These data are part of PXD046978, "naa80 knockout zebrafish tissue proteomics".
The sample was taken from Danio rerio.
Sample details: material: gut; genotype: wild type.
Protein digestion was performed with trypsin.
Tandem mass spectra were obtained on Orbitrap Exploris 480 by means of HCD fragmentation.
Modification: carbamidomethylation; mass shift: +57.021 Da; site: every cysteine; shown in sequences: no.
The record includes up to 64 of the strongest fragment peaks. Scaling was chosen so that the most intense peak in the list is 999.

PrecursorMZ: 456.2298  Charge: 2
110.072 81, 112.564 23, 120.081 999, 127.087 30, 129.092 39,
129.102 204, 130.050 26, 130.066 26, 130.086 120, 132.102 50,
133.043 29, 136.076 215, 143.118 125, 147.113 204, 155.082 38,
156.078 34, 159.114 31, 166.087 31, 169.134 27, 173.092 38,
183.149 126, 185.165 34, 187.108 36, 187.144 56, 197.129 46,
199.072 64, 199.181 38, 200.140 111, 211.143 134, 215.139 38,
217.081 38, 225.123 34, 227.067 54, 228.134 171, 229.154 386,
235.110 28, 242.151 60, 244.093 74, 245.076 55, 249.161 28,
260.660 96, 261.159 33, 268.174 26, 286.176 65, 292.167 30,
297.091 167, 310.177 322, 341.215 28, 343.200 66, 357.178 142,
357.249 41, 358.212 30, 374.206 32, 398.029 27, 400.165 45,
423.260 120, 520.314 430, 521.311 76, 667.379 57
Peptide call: EDFPLYK
Confidence: 0.99
Alternatives: none found
Chemical formula: C44H62N8O13
Calculated mass: 910.4436 Da
Explained intensity: 56%
Bonds covered: 5 of 6
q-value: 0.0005
Protein match: Cathepsin B (ctsbb, A4FUN3)
Species: Danio rerio
Specificity: one end was not made by the enzyme
Peak annotations: 120.081 Imm-F, 129.102 y1-H2O, 130.086 y1-NH3, 136.076 Imm-Y, 147.113 y1, 183.149 PL-CO internal, 211.143 PL internal, 217.081 a2, 227.067 b2-H2O, 245.076 b2, 260.660 y4^2, 292.167 y2-H2O, 310.177 y2, 358.212 FPL internal, 374.206 PLY internal, 423.260 y3, 520.314 y4, 667.379 y5